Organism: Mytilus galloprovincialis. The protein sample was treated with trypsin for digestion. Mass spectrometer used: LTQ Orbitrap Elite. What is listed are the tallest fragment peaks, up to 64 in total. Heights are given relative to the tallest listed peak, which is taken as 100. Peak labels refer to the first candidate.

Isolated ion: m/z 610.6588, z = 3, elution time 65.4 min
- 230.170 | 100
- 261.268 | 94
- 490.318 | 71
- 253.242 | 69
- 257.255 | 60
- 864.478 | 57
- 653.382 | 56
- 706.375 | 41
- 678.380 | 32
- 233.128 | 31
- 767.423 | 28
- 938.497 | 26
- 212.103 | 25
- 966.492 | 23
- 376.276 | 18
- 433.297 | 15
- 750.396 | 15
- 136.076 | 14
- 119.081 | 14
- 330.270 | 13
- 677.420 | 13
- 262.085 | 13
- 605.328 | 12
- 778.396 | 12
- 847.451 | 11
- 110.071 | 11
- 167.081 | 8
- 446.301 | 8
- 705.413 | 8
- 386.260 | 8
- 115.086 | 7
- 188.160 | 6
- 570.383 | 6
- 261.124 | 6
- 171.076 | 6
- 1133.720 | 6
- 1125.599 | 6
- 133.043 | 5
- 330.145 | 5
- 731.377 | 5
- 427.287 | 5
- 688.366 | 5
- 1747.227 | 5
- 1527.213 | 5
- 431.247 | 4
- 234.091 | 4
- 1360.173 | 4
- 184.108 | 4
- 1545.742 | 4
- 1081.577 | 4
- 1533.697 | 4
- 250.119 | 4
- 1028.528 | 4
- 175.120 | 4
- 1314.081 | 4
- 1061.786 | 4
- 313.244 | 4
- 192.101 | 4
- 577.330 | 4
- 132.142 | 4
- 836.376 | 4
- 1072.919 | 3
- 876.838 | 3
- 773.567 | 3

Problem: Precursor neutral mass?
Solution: 1828.955 Da, from (m/z − 1.00728) × 3.

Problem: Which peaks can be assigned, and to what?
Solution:
mz,ion
376.276,y1
433.297,y2
490.318,y3
653.382,y4
767.423,y5
864.478,y6
262.085,b2
706.375,b4
966.492,b6
750.396,y5-NH3
847.451,y6-NH3
688.366,b4-H2O
234.091,a2
678.380,a4
938.497,a6
605.328,int. C[+57.0215]SK[+229.1629]
705.413,int. SK[+229.1629]PY
133.043,imm. C(cam)
136.076,imm. Y
230.170,whole tag

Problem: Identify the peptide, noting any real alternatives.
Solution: TC[+57.0215]SK[+229.1629]PYPNYGGK[+229.1629] [very high]

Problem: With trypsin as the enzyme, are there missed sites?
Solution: None.

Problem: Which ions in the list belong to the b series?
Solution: b2, b4 and b6.